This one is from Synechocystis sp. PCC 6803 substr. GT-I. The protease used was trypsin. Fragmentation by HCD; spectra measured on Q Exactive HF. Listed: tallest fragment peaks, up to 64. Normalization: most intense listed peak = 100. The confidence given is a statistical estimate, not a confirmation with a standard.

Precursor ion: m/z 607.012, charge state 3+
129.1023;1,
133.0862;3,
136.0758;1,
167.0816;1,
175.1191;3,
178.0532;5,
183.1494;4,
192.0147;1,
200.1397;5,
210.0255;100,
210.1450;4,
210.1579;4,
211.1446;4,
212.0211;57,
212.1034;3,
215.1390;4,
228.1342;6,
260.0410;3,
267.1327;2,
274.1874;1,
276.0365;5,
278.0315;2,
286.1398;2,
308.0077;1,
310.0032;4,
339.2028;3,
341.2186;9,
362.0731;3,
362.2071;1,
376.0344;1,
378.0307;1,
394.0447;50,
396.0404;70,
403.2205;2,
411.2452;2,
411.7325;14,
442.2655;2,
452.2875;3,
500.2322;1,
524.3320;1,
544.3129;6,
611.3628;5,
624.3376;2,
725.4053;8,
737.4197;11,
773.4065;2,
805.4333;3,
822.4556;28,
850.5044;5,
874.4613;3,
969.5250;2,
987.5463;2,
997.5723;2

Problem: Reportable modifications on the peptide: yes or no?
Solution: Negative.

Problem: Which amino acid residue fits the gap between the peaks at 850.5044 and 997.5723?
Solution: The observed gap, 147.0679, agrees with the residue mass of phenylalanine (F), 147.0684.

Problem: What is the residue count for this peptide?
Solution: It has 16 residues.

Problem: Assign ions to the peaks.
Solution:
m/z 175.1191: y(1) +R
m/z 274.1874: y(2) +V
m/z 411.2452: y(3) +H
m/z 524.3320: y(4) +L
m/z 611.3628: y(5) +S
m/z 725.4053: y(6) +N
m/z 822.4556: y(7) +P
m/z 411.7325: y(7)²⁺
m/z 969.5250: y(8) +F
m/z 211.1446: b(2) +LP
m/z 452.2875: b(4) +IQ
m/z 737.4197: b(7) +LGD
m/z 850.5044: b(8) +L
m/z 997.5723: b(9) +F
m/z 805.4333: y(7)-NH3
m/z 403.2205: y(7)-NH3²⁺
m/z 183.1494: a(2)
m/z 286.1398: int LGD
m/z 339.2028: int PIQ
m/z 624.3376: int PIQLGD

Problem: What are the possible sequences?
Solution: LPIQLGDLFPNSLHVR
P(correct): 0.99
Probably mixed in: NLITPMALWR (2+), giving b(2) 228.1342, b(3) 341.2186, b(4) 442.2655, y(7) 874.4613, y(8) 987.5463